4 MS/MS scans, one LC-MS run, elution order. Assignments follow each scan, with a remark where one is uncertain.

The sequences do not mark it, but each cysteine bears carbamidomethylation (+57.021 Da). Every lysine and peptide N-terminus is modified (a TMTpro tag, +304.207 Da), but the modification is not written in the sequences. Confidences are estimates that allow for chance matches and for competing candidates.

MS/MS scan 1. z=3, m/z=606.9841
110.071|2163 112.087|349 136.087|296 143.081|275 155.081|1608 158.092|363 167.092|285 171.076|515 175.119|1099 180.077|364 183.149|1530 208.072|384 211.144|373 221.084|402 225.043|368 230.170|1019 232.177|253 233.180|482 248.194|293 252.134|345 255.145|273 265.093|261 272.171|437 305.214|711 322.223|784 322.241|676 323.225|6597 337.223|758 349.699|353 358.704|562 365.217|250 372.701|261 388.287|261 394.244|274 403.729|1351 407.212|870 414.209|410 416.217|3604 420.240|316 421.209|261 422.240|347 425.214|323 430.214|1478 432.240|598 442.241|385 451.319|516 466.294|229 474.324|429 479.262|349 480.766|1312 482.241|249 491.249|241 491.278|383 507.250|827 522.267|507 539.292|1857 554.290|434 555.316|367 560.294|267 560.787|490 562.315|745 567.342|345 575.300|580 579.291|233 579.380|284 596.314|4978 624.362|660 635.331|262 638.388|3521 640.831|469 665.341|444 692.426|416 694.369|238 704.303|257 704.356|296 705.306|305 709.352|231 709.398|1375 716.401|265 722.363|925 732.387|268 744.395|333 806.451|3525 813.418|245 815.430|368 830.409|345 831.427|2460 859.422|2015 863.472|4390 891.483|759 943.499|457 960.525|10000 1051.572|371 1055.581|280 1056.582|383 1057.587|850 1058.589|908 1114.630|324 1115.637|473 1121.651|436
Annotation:
y1: 175.12
y2: 272.17
y4: 442.24
y5: 539.29
y6: 596.31
y7: 709.40
y8: 806.45
y8(2+): 403.73
y9: 863.47
y9(2+): 432.24
y10: 960.53
y10(2+): 480.77
b1: 420.24
b4: 665.34
b5: 722.36
b6: 859.42
b6(2+): 430.21
b8(2+): 507.25
b11(2+): 640.83
y1-NH3: 158.09
y2-NH3: 255.15
y4-NH3: 425.21
y5-NH3: 522.27
y6-NH3: 579.29
y10-NH3: 943.50
b3-H2O: 560.29
b5-H2O: 704.36
b6-H2O(2+): 421.21
a5: 694.37
a6: 831.43
P(+15.99)G-CO internal: 143.08
PG internal: 155.08
P(+15.99)G internal: 171.08
PI-CO internal: 183.15
PI internal: 211.14
PGP internal: 252.13
PGPI internal: 365.22
PGPIG internal: 422.24
H immonium: 110.07
R-NH3 immonium: 112.09
cleaved tag: 305.21
Suggested sequence: DGTSGHPGPIGPP(+15.99)GPR
Probability: 75%

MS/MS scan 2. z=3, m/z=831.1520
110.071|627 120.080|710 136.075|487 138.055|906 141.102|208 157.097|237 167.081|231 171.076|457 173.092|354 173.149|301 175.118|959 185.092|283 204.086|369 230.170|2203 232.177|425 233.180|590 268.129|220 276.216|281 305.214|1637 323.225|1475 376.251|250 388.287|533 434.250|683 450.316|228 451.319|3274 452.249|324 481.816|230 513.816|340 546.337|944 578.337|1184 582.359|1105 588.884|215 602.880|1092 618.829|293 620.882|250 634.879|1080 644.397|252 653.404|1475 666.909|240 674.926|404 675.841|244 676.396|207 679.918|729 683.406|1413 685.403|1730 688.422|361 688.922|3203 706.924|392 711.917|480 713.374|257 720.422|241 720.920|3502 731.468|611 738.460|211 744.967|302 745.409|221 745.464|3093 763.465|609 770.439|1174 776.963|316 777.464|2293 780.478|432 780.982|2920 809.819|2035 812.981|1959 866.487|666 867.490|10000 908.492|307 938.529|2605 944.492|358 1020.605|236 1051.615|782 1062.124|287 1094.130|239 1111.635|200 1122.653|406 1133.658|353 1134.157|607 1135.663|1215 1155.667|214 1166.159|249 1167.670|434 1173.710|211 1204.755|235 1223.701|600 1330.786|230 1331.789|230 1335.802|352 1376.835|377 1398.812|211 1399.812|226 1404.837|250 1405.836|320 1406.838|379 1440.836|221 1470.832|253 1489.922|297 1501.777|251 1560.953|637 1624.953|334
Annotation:
y1: 451.32
y2: 582.36
y3: 683.41
y4: 770.44
y5: 867.49
y5(2+): 434.25
y6: 938.53
y7: 1051.62
y8: 1122.65
y9: 1223.70
y13(2+): 1020.61
b1: 452.25
b4: 1155.67
b4(2+): 578.34
b5(2+): 634.88
b6(2+): 685.40
b7: 1440.84
b7(2+): 720.92
b8(2+): 777.46
b9: 1624.95
b9(2+): 812.98
b5-CH4SO: 1204.76
b6-H2O(2+): 676.40
b7-CH4SO: 1376.84
b7-H2O(2+): 711.92
b8-CH4SO: 1489.92
b9-CH4SO: 1560.95
p-CH4SO(3+): 809.82
PS-CO internal: 157.10
PS-H2O internal: 167.08
TA internal: 173.09
PS internal: 185.09
cleaved tag: 305.21
Suggested sequence: M(+15.99)QKE(+14.02)ITALAPSTMK
Probability: 75%

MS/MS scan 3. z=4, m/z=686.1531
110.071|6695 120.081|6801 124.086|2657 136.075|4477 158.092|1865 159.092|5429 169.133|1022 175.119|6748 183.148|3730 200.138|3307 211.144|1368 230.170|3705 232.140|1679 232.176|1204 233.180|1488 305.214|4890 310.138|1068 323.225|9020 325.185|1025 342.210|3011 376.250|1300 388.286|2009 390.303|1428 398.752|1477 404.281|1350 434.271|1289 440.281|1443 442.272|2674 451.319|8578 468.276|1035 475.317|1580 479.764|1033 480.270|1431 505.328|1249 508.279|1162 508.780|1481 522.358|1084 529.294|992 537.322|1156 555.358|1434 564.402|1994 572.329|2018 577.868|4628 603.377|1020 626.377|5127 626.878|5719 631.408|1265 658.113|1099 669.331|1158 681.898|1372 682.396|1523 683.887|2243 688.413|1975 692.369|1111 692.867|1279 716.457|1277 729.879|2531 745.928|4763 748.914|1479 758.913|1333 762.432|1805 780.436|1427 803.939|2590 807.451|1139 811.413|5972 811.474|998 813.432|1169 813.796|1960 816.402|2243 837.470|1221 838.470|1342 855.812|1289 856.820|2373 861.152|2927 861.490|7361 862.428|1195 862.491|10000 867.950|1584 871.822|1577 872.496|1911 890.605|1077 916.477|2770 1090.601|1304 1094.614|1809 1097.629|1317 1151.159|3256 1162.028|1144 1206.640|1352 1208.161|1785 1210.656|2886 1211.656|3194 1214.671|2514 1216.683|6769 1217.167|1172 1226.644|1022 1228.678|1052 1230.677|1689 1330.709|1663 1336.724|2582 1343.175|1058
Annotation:
y1: 175.12
y2: 232.14
y5: 890.61
y9(2+): 688.41
y10(2+): 745.93
b1: 442.27
b2: 555.36
b3(2+): 342.21
b4(2+): 398.75
b5(2+): 434.27
b8(2+): 626.38
b9(2+): 683.89
y1-NH3: 158.09
p-NH3(4+): 681.90
H immonium: 110.07
cleaved tag: 305.21
b8(2+) iso1: 626.88
Suggested sequence: HLQLAIRN(+0.98)DEELNKLLGR
Probability: 75%

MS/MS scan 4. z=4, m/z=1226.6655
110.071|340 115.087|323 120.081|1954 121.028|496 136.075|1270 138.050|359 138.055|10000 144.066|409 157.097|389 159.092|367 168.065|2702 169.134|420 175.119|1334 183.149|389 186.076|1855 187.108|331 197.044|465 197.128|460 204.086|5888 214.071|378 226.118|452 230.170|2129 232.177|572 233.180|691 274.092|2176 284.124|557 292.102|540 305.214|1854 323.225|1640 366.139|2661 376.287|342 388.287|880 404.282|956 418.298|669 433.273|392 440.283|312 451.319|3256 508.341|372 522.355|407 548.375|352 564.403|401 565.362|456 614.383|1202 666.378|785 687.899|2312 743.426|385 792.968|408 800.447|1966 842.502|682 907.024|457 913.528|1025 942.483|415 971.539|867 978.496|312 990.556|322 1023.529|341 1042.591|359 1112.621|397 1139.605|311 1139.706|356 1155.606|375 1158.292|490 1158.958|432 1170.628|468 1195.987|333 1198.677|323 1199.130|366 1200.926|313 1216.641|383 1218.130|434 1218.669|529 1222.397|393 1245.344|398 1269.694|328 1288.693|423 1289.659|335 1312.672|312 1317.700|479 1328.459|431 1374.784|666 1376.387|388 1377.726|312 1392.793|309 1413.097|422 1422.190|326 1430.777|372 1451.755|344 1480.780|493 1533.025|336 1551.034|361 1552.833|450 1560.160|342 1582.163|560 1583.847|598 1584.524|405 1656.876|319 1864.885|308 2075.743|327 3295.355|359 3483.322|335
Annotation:
y1: 451.32
y2: 614.38
y3: 743.43
y4: 800.45
y5: 913.53
y7: 1170.63
y8: 1317.70
y9: 1430.78
y19(2+): 1480.78
b1: 404.28
b3: 666.38
b5: 942.48
b6: 1374.78
b6(2+): 687.90
b8(2+): 792.97
b9(2+): 842.50
b10(2+): 907.02
b11(2+): 971.54
a1: 376.29
F immonium: 120.08
Y immonium: 136.08
cleaved tag: 305.21
Suggested sequence: VFDEFKPLVEEPQNLIKQN(+0.98)CELFEQLGEYK at M+2
Probability: 35%
Next best: VFDEFKPLVEEPQN(+0.98)LIKQNCELFEQLGEYK at M+2, probability 35%; VFDEFKPLVEEPQNLIKQ(+0.98)NCELFEQLGEYK at M+2, probability 10%; VFDEFKPLVEEPQ(+0.98)NLIKQNCELFEQLGEYK at M+2, probability 10%

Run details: Organism(s): Homo sapiens. Digested with trypsin. Instrument: Orbitrap Exploris 480; fragmentation: HCD.